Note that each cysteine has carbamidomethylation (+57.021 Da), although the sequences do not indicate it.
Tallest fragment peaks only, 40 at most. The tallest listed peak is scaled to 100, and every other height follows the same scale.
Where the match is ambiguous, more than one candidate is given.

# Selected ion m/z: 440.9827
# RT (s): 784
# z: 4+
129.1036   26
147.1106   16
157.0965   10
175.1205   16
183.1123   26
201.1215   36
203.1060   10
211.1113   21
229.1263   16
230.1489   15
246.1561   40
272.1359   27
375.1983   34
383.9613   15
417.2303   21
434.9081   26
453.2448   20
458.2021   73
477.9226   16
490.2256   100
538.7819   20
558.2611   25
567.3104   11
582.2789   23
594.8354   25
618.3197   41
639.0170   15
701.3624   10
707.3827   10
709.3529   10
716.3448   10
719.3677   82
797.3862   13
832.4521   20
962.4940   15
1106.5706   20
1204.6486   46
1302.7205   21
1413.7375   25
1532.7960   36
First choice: EVTENKVEITKDEAR
Certainty: confident
Modifications: none; Chemical formula: C73H125N21O29; Calculated monoisotopic mass: 1759.8952 Da; Backbone bonds with an ion: 11 of 14; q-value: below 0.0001; Precursor neutral mass: 1759.902 Da
Fragment assignments: 175.1205 y(1); 201.1215 a(2); 211.1113 b(2)-H2O; 229.1263 y(2)-NH3; 230.1489 TK internal; 246.1561 y(2); 375.1983 y(3); 434.9081 y(11) 3+; 477.9226 y(12) 3+; 490.2256 y(4); 594.8354 y(10) 2+; 618.3197 y(5); 701.3624 y(6)-H2O; 707.3827 y(12)-H2O 2+; 719.3677 y(6); 832.4521 y(7); 1302.7205 y(11); 1413.7375 y(12)-H2O; 1532.7960 y(13)

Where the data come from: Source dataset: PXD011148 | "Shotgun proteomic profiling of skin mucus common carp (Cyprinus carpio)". The sample was prepared from Cyprinus carpio. Conditions of this sample: material: skin mucus; treatment: non-exposed control; group: non-exposed control. Digested with trypsin. The peptides were measured on TripleTOF 5600.